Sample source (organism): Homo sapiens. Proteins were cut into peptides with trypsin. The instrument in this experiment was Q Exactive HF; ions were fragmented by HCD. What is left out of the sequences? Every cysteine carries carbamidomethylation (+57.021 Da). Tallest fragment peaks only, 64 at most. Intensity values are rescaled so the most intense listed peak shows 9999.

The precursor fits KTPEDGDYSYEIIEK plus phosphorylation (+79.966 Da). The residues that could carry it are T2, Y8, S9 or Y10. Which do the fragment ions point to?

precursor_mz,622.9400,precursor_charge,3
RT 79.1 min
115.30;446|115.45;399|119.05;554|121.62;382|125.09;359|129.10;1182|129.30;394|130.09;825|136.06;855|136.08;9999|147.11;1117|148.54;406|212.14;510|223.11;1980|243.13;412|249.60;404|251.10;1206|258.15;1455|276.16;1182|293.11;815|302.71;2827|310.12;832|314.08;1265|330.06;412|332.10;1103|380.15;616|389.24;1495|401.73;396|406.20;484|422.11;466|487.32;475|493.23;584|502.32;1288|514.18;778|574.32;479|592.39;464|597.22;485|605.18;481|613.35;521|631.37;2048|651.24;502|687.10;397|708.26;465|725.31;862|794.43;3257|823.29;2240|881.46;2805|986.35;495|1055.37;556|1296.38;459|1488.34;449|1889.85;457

On the basis of b2 at 310.12, b5 at 651.24 and b7 at 823.29, the site that fits is T2, not Y8. T2 accounts for b2 at 310.12, b7 at 823.29 and y7 at 881.46, which S9 cannot do. Compatible with y6 at 794.43, b7 at 823.29 and y7 at 881.46: T2. Not compatible: Y10. The modification is located at T2, i.e. KT[Phospho]PEDGDYSYEIIEK.

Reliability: 99%
Explained peaks:
mz,ion
129.10,y1-H2O
130.09,y1-NH3
136.08,imm(Y)
147.11,y1
212.14,b2-H3PO4
223.11,internal YS-CO
243.13,internal EI
251.10,internal YS
258.15,y2-H2O
276.16,y2
293.11,internal YE
310.12,b2
380.15,internal SYE
389.24,y3
406.20,internal YEI
493.23,internal SYEI
502.32,y4
514.18,internal PEDGD
613.35,y5-H2O
631.37,y5
651.24,b5
708.26,b6
725.31,b7-H3PO4
794.43,y6
823.29,b7
881.46,y7
986.35,b8
1055.37,b9-H2O